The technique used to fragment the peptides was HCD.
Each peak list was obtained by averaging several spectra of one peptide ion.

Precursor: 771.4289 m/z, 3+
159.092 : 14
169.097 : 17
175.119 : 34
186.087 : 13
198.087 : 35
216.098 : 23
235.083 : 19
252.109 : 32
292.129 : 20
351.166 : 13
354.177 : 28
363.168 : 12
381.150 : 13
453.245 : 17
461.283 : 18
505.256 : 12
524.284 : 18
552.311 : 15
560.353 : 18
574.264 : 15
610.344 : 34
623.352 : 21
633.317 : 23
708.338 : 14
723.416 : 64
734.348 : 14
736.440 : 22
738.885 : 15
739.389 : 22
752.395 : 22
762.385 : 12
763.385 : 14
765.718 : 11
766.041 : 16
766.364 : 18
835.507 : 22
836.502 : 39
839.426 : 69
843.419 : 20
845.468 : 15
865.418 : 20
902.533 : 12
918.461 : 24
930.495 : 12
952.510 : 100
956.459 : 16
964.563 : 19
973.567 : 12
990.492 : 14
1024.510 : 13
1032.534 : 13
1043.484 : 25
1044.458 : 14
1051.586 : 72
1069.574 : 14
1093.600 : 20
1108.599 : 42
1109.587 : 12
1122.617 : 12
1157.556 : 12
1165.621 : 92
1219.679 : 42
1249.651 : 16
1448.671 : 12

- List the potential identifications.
  * APGQAVVLVGSNPASQIYVASKR: secure, 98%

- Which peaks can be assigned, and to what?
  1051.586: y9, 723.416: y6, 1219.679: y11, 836.502: y7, 610.344: y11²⁺, 175.119: y1, 354.177: b4, 835.507: b9, 739.389: y14²⁺, 736.440: b8, 623.352: b7, 1093.600: b12, 964.563: y8, 461.283: y4, 524.284: b6, 560.353: y5, 169.097: b2, 453.245: internal-PGQAV, 552.311: internal-PGQAVV, 845.468: y16²⁺, 1069.574: b22²⁺, 1122.617: y10